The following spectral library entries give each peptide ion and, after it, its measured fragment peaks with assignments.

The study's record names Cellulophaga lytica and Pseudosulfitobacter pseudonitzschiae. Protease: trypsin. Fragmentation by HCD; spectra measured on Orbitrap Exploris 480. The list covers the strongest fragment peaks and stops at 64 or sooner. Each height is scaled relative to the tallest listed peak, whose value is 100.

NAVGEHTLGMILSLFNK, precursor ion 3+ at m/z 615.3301
104.053	21	imm M
110.071	9	imm H
113.071	8	?
120.081	23	imm F
129.103	26	y1-H2O
136.076	9	?
141.066	20	?
147.113	11	y1
158.092	94	a2
173.130	9	internal LS-CO
186.087	74	b2
201.122	7	internal LS
226.120	9	?
244.130	11	y2-NH3
261.155	41	y2
285.155	29	b3
296.197	8	?
324.131	10	internal GEH
408.223	44	y3
423.201	11	internal VGEH
425.181	9	internal GEHT
472.755	19	?
476.285	9	?
520.249	11	?
521.307	25	y4
524.248	12	?
595.287	11	?
608.343	99	y5
619.319	12	?
678.382	10	y12-H2O++
678.888	14	y12-H2O++ M+1
687.375	26	y12++
694.343	7	?
709.329	7	b7
721.425	100	y6
771.419	11	y14-H2O++
780.414	38	y14++
804.396	7	b8-H2O
812.440	7	?
820.413	7	?
820.949	20	y15-H2O++
821.439	20	y15-NH3++
822.411	9	b8
825.406	10	?
829.951	72	y15++
834.518	28	y7
845.387	9	?
862.413	17	b9-NH3
865.448	26	?
870.976	8	?
879.430	38	b9
938.472	11	?
944.501	8	?
952.487	8	?
965.546	8	y8
976.428	11	?
982.464	8	?
993.447	19	b10-NH3
1010.476	52	b10
1022.567	49	y9
1106.514	8	b11-NH3
1123.557	15	b11
1135.661	18	y10
1236.705	16	y11
Reliability: confident